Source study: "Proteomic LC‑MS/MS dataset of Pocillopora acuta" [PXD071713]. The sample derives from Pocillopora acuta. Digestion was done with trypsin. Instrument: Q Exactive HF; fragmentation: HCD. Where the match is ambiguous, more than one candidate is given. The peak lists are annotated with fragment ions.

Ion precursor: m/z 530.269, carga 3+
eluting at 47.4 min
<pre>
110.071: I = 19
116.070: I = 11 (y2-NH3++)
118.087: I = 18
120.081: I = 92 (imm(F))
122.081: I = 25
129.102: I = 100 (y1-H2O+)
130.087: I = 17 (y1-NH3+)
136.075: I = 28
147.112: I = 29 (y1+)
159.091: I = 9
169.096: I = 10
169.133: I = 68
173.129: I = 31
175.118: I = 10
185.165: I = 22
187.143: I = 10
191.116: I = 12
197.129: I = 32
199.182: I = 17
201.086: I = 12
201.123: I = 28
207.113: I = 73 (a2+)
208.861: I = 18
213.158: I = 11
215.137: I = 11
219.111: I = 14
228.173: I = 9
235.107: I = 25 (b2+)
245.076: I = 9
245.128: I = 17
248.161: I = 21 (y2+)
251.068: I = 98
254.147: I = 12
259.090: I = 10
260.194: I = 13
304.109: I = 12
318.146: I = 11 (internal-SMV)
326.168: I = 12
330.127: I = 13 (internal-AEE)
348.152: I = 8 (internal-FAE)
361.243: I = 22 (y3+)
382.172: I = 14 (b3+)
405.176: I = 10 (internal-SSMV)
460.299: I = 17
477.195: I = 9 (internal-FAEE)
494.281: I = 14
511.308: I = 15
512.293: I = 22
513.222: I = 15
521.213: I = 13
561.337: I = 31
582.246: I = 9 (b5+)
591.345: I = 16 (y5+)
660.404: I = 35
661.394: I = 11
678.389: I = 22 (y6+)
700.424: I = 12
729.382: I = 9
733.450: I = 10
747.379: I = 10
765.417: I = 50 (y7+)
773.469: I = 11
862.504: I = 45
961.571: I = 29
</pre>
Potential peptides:
1. SFFAEEISSMVLTK 0.99
Modified residues: none; Chemical formula: C72H113N15O23S; Matched intensity: 38%; Backbone bonds with an ion: 9 of 13; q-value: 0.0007; Observed mass: 1587.785 Da